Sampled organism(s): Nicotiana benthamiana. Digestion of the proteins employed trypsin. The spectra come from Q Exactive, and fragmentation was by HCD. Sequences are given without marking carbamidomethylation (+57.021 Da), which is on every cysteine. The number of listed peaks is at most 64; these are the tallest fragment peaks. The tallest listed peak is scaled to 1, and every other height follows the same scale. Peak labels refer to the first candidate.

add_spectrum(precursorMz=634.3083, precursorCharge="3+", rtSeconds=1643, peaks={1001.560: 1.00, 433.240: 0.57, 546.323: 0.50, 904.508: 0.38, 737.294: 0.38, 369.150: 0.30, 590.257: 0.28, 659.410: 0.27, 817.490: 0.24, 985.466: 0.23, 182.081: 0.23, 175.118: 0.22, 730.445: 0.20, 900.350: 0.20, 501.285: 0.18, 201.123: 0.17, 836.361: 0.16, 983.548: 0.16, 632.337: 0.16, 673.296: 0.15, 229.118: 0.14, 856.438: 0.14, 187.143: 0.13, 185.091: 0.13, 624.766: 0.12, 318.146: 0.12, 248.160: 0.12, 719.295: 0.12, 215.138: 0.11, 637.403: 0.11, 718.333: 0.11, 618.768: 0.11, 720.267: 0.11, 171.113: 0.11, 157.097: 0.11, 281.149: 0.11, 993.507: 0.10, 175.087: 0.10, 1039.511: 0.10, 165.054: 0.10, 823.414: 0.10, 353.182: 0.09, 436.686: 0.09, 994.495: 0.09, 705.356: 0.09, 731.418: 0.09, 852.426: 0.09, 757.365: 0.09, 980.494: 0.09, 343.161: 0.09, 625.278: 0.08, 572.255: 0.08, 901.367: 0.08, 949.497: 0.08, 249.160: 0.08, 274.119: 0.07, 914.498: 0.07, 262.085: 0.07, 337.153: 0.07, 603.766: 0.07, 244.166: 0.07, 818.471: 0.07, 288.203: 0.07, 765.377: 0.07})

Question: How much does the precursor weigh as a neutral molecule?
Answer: Taking the proton mass 1.00728 off the m/z and then multiplying by 3 gives 1899.903 Da.

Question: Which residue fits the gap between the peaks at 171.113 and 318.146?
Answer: The spacing of 147.033 matches methionine (M) with oxidation, whose residue mass is 147.035.

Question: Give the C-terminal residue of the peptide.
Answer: Lysine [K].

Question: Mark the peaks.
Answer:
248.160: y2 +TK
433.240: y4 +GQ
546.323: y5 +L
659.410: y6 +L
730.445: y7 +A
904.508: y9 +SS
1001.560: y10 +P
501.285: y10^2
171.113: b2 +LG
318.146: b3 +M[Oxidation]
590.257: b6 +GTN
737.294: b7 +M[Oxidation]
900.350: b8 +Y
983.548: y10-18
673.296: b7-64
720.267: b7-17
836.361: b8-64
157.097: PS-28 internal
185.091: PS internal
262.085: NM[Oxidation] internal
343.161: PSSA internal

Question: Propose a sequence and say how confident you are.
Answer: LGM[Oxidation]GTNM[Oxidation]YPSSALLGQTK [99%]

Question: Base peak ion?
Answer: mz=1001.560; ion=y10; description=the last 10 residues (PSSALLGQTK), charge 1+